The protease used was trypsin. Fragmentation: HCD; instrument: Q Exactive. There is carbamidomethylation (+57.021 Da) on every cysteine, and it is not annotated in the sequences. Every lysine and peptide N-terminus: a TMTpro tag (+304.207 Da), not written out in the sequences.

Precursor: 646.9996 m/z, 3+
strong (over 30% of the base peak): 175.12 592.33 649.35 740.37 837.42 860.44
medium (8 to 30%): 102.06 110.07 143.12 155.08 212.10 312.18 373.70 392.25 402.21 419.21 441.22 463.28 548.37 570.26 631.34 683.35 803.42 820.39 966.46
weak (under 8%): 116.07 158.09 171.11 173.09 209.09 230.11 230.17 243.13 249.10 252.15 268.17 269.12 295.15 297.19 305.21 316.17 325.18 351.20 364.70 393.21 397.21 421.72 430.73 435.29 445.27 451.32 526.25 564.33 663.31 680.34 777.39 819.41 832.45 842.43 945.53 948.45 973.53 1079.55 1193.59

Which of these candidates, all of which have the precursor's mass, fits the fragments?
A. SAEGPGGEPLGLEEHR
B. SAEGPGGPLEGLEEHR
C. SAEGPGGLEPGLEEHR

Answer: C

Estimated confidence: confident, 99%
Marked peaks:
y1 +R	175.12
y2 +H	312.18
y3 +E	441.22
y4 +E	570.26
y5 +L	683.35
y6 +G	740.37
y7 +P	837.42
y7^2	419.21
y8 +E	966.46
y9 +L	1079.55
y11 +GG	1193.59
b1 +S	392.25
b2 +A	463.28
b3 +E	592.33
b4 +G	649.35
b6 +PG	803.42
b7 +G	860.44
b8 +L	973.53
y1-NH3	158.09
y2-NH3	295.15
y7-H2O	819.41
y7-NH3	820.39
y8-H2O	948.45
b2-H2O	445.27
b4-H2O	631.34
b7-H2O	842.43
a2	435.29
a3	564.33
a7	832.45
a8	945.53
internal GL-CO	143.12
internal GP	155.08
internal GL	171.11
internal GPG	212.10
internal LE	243.13
internal PGL	268.17
internal GPGG	269.12
internal GLEP	397.21
internal PGLEE	526.25
internal PGLEEH	663.31
immonium E	102.06
immonium H	110.07
whole tag	305.21